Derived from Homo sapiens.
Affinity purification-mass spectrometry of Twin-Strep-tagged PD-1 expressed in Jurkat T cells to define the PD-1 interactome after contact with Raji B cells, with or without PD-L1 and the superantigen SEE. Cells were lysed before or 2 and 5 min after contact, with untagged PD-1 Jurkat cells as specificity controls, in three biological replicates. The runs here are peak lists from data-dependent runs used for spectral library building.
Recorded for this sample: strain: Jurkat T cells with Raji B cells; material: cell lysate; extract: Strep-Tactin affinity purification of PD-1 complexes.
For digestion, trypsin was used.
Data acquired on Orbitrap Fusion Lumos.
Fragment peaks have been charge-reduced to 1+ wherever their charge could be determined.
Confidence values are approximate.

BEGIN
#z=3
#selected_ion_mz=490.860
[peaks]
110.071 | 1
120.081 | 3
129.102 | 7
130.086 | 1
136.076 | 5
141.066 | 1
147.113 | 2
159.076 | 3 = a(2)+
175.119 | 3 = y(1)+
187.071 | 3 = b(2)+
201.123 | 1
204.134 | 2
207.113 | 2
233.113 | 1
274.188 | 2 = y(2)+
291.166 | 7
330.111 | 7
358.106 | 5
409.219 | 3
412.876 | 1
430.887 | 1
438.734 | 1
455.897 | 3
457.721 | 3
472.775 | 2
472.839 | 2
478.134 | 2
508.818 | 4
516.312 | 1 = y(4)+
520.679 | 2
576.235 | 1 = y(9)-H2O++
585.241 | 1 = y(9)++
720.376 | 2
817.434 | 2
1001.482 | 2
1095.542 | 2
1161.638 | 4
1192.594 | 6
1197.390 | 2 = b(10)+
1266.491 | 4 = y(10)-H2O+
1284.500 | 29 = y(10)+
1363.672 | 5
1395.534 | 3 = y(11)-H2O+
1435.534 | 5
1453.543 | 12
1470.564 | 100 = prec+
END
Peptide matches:
  GEDEEENNLEVR + a calcium ion in place of two protons (+37.947 Da) (site open)	40%
Precursor neutral mass: 1469.558 Da